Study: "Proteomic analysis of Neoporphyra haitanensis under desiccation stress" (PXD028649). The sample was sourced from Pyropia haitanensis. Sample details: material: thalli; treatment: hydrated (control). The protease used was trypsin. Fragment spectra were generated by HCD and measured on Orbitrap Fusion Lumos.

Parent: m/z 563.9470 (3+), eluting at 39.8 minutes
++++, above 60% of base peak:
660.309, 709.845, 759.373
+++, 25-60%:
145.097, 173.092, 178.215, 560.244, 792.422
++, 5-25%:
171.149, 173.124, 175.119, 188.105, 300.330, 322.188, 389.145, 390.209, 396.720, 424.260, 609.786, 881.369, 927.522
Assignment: TAVVTVPAYFNDSQR, carrying a sodium ion in place of a proton (+21.982 Da) at an undetermined site
Chance of being right: 0.90
Competing matches: none in contention
Precursor neutral mass: 1688.819 Da
Matched peaks:
145.097 → a2
173.092 → b2
175.119 → y1
390.209 → y3
560.244 → y9++
609.786 → y10++
660.309 → y11++
709.845 → y12++
759.373 → y13++